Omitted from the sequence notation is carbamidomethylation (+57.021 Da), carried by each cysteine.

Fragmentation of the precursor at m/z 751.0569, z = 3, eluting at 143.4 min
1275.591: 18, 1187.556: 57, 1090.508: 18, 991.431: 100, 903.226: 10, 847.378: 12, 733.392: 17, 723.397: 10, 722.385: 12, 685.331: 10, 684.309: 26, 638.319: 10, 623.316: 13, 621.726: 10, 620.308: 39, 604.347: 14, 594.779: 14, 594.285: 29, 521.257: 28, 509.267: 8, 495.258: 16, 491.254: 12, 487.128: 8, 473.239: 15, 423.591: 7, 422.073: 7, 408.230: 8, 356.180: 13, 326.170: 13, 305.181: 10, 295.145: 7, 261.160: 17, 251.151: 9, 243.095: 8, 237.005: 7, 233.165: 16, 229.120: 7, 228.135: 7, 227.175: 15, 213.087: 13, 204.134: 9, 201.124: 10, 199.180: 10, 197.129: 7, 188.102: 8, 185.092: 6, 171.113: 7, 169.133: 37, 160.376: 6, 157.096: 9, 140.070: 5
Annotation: y3 at 305.181 | y5 at 521.257 | y6 at 684.309 | y7 at 847.378 | y9 at 991.431 | y10 at 1090.508 | y11 at 1187.556 | y11^2 at 594.285 | b4 at 491.254 | b5 at 638.319 | y13-H2O^2 at 685.331 | b2-H2O at 213.087 | b3-H2O at 326.170 | b4-H2O at 473.239 | b5-H2O at 620.308 | b6-H2O at 733.392 | int. VG at 157.096 | int. PV-CO at 169.133 | int. SP at 185.092 | int. PV at 197.129 | int. IL-CO at 199.180 | int. LS at 201.124 | int. IL at 227.175 | int. LF-CO at 233.165 | int. LF at 261.160 | int. FF at 295.145 | int. LFF at 408.230
Putative IDs:
1. ETLFFILLSPVGSYYSEGTK, 0.90
Modifications: none | Chemical formula: C107H159N21O32 | Monoisotopic mass: 2250.1460 Da | Mass error: +1.3 ppm | Explained intensity: 70% | Backbone bonds with an ion: 9 of 19 | Measured neutral mass: 2250.149 Da | Residues whose order the peaks leave open: E1-F4, I6-S9, G12-S13, S16-E17, G18-K20

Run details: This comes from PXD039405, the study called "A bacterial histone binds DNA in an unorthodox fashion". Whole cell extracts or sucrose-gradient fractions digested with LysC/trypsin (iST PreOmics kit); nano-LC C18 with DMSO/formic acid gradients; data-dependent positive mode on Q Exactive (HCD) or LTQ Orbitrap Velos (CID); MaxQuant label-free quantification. Sample details: organism: Bdellovibrio bacteriovorus; material: cells; extract: whole cell extract; method: Q Exactive, HCD, 120 min gradient. The proteins underwent trypsin digestion. The peptide ions were fragmented by HCD.